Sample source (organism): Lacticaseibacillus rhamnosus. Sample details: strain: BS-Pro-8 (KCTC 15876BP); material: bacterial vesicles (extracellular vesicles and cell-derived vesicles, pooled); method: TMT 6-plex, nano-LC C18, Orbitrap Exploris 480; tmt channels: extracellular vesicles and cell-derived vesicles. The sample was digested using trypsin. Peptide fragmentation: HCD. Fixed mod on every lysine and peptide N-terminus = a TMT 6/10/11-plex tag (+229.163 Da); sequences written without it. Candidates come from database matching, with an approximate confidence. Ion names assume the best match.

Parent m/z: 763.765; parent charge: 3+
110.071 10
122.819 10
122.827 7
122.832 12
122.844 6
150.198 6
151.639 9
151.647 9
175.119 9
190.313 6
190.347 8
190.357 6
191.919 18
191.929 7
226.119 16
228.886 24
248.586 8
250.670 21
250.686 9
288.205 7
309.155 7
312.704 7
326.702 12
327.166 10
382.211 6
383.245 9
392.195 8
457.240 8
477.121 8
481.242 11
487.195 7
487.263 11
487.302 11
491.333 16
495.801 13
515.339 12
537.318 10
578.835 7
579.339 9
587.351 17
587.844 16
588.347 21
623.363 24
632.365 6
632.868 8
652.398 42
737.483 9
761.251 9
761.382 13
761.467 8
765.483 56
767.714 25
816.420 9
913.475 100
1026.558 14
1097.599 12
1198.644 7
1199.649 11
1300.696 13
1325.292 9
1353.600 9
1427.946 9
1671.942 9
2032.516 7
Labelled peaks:
* 175.119 = y1
* 288.205 = y2
* 587.351 = y5
* 816.420 = y8
* 913.475 = y9
* 457.240 = y9^2+
* 1026.558 = y10
* 1097.599 = y11
* 1198.644 = y12
* 515.339 = b3
* 652.398 = b4
* 326.702 = b4^2+
* 765.483 = b5
* 383.245 = b5^2+
* 495.801 = b7^2+
* 632.365 = b10^2+
* 537.318 = b8-H2O^2+
* 587.844 = b9-H2O^2+
* 623.363 = b10-H2O^2+
* 737.483 = a5
* 226.119 = int. PQ
* 309.155 = int. PQT-H2O
* 327.166 = int. PQT
* 110.071 = imm. H
* 588.347 = b9-H2O^2+ isotope
* 632.868 = b10^2+ isotope
Candidate: VVSHLPQTTALPGGDIGELR
Assignment confidence: near certain
PTMs: only the fixed ones
Elemental formula: C98[13C]4H170N27[15N]O31
Theoretical neutral mass: 2288.2691 Da
Explained intensity: 54%
Cleavages seen: 12 of 19
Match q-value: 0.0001